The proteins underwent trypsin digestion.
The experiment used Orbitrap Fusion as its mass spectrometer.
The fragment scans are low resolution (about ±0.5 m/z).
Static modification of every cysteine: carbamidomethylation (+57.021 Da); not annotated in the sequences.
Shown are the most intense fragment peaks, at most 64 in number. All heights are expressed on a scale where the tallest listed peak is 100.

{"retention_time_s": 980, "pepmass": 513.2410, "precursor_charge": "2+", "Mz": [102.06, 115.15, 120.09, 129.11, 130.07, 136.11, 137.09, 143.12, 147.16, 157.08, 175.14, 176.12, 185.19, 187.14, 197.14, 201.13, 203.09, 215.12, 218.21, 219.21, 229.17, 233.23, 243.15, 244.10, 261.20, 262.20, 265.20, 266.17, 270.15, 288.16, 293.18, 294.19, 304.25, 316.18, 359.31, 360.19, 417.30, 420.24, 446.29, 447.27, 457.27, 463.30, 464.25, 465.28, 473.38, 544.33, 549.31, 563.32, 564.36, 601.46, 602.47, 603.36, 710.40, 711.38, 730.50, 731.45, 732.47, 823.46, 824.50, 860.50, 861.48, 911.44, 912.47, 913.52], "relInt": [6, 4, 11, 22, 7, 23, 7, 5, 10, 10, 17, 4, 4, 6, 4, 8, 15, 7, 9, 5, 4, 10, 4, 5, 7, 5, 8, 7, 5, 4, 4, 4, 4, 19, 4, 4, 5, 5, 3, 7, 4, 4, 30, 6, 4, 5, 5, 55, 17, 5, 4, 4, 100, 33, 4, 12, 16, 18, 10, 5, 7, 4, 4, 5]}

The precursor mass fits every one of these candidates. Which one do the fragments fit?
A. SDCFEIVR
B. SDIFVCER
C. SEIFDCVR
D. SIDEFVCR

B, i.e. SDIFVCER.

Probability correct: 99%
Fragment ions: 304.25 -> y2 | 464.25 -> y3 | 563.32 -> y4 | 710.40 -> y5 | 823.46 -> y6 | 203.09 -> b2 | 316.18 -> b3 | 463.30 -> b4 | 157.08 -> y1-H2O | 447.27 -> y3-NH3 | 185.19 -> b2-H2O | 544.33 -> b5-H2O | 288.16 -> a3 | 175.14 -> y1 or a2 | 120.09 -> imm(F) | 465.28 -> y3 isotope | 564.36 -> y4 isotope | 711.38 -> y5 isotope | 824.50 -> y6 isotope